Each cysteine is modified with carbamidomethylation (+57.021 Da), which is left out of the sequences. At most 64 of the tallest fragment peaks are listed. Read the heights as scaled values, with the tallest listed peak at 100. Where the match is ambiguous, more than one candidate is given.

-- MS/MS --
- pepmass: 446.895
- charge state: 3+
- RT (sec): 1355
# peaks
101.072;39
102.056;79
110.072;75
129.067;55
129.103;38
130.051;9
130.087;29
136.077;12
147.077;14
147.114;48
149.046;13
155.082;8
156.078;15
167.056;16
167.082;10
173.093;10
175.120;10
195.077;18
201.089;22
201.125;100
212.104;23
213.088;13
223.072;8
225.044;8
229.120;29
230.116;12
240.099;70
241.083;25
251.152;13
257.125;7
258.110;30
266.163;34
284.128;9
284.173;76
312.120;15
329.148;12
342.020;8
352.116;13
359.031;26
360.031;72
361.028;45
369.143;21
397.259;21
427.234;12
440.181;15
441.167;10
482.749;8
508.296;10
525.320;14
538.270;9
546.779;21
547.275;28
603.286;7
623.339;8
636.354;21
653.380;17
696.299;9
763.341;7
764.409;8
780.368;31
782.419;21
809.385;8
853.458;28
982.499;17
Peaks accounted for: 147.114: y1 | 284.173: y2 | 397.259: y3 | 525.320: y4 | 653.380: y5 | 782.419: y6 | 853.458: y7 | 427.234: y7++ | 982.499: y8 | 229.120: b2 | 129.103: y1-H2O | 130.087: y1-NH3 | 266.163: y2-H2O | 508.296: y4-NH3 | 636.354: y5-NH3 | 764.409: y6-H2O | 482.749: y8-H2O++ | 546.779: y9-H2O++ | 547.275: y9-NH3++ | 201.125: a2 | 329.148: int(QEA) | 101.072: imm Q | 102.056: imm E | 110.072: imm H
Call: VEQEAEQQIHK, very strong, 99%
Molecular formula: C56H91N17O21 | Calculated monoisotopic mass: 1337.6575 Da | Bond coverage: 9 of 10 | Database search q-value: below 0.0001 | Protein: Small ribosomal subunit protein uS10 (RPS20, Q5A389) | Residues: 10-20 | Observed mass: 1337.663 Da | Residues whose order the peaks leave open: V1-E2

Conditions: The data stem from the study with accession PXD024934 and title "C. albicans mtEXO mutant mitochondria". Organism of origin: Candida albicans. Sample conditions: material: isolated mitochondria; extract: FASP trypsin digest. Proteins were proteolysed with trypsin. Fragmentation: HCD; instrument: LTQ Orbitrap Elite.